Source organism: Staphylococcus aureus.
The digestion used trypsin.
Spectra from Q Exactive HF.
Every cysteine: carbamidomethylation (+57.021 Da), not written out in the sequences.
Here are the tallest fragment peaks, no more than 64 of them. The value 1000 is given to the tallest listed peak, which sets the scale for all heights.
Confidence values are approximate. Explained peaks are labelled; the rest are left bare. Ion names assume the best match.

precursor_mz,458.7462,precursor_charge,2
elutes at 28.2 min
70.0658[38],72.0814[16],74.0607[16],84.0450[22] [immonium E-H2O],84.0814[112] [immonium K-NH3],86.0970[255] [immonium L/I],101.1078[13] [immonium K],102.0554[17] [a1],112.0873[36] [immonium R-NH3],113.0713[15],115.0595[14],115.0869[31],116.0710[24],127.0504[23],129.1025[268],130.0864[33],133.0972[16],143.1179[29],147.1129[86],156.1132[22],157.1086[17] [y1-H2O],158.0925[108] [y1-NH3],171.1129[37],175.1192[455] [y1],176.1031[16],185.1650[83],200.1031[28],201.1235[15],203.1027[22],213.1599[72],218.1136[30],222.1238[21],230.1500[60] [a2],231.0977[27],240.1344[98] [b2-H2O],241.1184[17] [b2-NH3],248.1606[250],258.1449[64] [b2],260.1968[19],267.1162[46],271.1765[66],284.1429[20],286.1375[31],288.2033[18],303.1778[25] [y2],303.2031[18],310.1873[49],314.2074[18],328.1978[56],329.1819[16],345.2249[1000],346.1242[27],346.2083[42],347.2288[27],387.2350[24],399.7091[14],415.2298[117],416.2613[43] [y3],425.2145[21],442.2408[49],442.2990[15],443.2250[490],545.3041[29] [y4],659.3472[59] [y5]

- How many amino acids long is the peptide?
  The peptide is 7 residues long.

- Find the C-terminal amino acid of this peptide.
  Arginine (R).

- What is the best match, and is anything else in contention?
  EKNEIQR
Match probability: 98%

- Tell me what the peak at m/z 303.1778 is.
  m/z 303.1778 corresponds to y2, i.e. the last 2 residues (QR), charge 1+.

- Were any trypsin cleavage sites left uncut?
  1, C-terminal to K2.

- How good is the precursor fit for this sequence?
  The m/z should be 458.7460 in theory, so the error is +0.5 ppm.